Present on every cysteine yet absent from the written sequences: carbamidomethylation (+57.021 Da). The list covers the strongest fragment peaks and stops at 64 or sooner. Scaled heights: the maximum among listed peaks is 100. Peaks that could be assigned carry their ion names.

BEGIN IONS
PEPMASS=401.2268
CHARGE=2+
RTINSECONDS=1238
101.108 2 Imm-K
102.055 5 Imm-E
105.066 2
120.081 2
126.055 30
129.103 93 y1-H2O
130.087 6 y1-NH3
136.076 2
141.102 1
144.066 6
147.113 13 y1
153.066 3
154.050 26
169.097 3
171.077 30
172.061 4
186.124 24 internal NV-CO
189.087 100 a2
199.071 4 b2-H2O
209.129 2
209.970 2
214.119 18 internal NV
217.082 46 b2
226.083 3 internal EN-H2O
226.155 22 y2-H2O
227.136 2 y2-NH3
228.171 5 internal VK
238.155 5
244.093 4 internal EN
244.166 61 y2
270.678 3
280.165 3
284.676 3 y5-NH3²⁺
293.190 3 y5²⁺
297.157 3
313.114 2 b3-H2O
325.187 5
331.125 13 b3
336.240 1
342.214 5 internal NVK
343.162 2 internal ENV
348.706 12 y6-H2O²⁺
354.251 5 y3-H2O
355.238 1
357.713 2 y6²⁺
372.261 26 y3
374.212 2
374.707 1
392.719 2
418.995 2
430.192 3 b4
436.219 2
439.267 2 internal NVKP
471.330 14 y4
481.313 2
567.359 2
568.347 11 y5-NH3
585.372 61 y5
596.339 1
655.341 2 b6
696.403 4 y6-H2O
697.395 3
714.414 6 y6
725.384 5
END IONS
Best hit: SENVKPK (almost certain)
Mods: none
Elemental formula: C34H60N10O12
Explained intensity: 79%
Backbone bonds with an ion: 6 of 6
Species: Clostridioides difficile
Order not shown by the fragments: none

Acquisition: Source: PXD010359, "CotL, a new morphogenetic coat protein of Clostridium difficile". Organism of origin: Clostridioides difficile 630. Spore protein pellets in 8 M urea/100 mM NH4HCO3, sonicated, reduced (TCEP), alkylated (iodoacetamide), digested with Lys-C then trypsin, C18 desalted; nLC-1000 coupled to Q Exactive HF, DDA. Sample details: strain: 630; material: spores; extract: total spore proteins, urea 8 M. For digestion, trypsin was used. Fragment spectra were generated by HCD and measured on Q Exactive HF.